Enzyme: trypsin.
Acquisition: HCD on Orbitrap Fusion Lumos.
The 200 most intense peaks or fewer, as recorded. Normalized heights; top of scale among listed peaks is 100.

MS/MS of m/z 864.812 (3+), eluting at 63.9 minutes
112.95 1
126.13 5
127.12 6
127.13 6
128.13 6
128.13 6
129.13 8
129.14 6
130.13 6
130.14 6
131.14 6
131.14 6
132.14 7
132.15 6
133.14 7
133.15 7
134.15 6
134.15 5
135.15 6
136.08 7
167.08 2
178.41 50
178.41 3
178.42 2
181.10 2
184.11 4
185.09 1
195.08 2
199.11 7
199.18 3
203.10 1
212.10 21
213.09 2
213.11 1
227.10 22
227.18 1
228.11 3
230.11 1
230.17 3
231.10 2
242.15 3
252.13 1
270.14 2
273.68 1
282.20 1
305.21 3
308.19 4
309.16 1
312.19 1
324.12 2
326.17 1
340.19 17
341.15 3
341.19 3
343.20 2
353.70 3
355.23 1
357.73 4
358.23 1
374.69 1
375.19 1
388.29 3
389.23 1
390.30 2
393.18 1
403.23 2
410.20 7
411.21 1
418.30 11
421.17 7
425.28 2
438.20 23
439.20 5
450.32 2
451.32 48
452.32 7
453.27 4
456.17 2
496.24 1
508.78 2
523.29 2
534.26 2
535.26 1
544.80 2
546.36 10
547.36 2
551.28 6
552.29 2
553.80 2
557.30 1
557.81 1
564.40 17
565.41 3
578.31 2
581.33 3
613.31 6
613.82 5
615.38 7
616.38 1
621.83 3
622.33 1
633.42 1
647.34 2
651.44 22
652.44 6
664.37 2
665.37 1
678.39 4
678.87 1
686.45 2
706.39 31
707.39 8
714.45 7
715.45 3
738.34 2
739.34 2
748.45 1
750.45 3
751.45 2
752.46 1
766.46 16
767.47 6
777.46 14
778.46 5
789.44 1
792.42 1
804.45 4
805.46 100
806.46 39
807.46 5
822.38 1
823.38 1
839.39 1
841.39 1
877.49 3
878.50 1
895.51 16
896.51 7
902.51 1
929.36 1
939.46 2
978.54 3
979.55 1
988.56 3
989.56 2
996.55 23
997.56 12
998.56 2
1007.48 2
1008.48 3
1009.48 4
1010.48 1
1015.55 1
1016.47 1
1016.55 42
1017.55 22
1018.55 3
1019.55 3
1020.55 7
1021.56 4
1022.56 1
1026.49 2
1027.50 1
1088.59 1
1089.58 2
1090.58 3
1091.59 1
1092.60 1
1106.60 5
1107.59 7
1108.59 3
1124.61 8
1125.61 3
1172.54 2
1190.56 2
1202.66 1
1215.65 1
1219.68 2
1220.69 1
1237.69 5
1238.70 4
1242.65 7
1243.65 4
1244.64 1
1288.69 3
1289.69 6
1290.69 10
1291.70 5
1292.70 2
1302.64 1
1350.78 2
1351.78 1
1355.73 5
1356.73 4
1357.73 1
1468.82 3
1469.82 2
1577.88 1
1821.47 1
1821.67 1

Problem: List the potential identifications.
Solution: (tmtpro)-LQC(cam)VPNPELLQTEDSLK(tmtpro), probability 99%

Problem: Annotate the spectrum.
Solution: 451.32 [y1], 564.40 [y2], 651.44 [y3], 766.46 [y4], 895.51 [y5], 996.55 [y6], 1124.61 [y7], 1237.69 [y8], 1350.78 [y9], 418.30 [b1], 546.36 [b2], 706.39 [b3], 805.46 [b4], 902.51 [b5], 1016.55 [b6], 1242.65 [b8], 1355.73 [b9], 1468.82 [b10], 633.42 [y3-18], 748.45 [y4-18], 877.49 [y5-18], 978.54 [y6-18], 1106.60 [y7-18], 1107.59 [y7-17], 553.80 [y7-18^2], 1219.68 [y8-18], 390.30 [a1], 678.39 [a3], 777.46 [a4], 988.56 [a6], 184.11 [internal PN-28], 199.11 [internal PE-28], 199.18 [internal LL-28], 203.10 [internal TE-28], 212.10 [internal PN], 213.09 [internal TE-18], 227.10 [internal PE], 227.18 [internal LL], 230.11 [internal QT], 231.10 [internal TE], 242.15 [internal LQ], 309.16 [internal PNP], 340.19 [internal PEL], 341.15 [internal NPE], 343.20 [internal LQT], 355.23 [internal LLQ], 438.20 [internal PNPE], 453.27 [internal PELL], 551.28 [internal PNPEL], 581.33 [internal PELLQ], 664.37 [internal PNPELL], 305.21 [tag ion], 126.13 [reporter], 127.12 [reporter], 127.13 [reporter], 128.13 [reporter], 128.13 [reporter], 129.13 [reporter], 129.14 [reporter], 130.13 [reporter], 130.14 [reporter], 131.14 [reporter], 131.14 [reporter], 132.14 [reporter], 132.15 [reporter], 133.14 [reporter], 133.15 [reporter], 134.15 [reporter], 134.15 [reporter], 135.15 [reporter], 213.11 [internal PN M+1], 228.11 [internal PE M+1], 341.19 [internal PEL M+1], 439.20 [internal PNPE M+1], 452.32 [y1 M+1], 547.36 [b2 M+1], 552.29 [internal PNPEL M+1], 565.41 [y2 M+1], 652.44 [y3 M+1], 665.37 [internal PNPELL M+1], 707.39 [b3 M+1], 767.47 [y4 M+1], 778.46 [a4 M+1], 806.46 [b4 M+1], 807.46 [b4 M+2], 878.50 [y5-18 M+1], 896.51 [y5 M+1], 979.55 [y6-18 M+1], 989.56 [a6 M+1], 997.56 [y6 M+1], 998.56 [y6 M+2], 1017.55 [b6 M+1], 1018.55 [b6 M+2], 1019.55 [b6 M+3], 1108.59 [y7-17 M+1], 1125.61 [y7 M+1], 1220.69 [y8-18 M+1], 1238.70 [y8 M+1], 1243.65 [b8 M+1], 1244.64 [b8 M+2], 1351.78 [y9 M+1], 1356.73 [b9 M+1], 1357.73 [b9 M+2], 1469.82 [b10 M+1]

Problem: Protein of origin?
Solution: Protein VAC14 homolog (VAC14, Q08AM6), residues 717 to 733.

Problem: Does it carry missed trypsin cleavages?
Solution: Missed sites: 0.

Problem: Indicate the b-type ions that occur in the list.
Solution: b1, b2, b3, b4, b5, b6, b8, b9 and b10.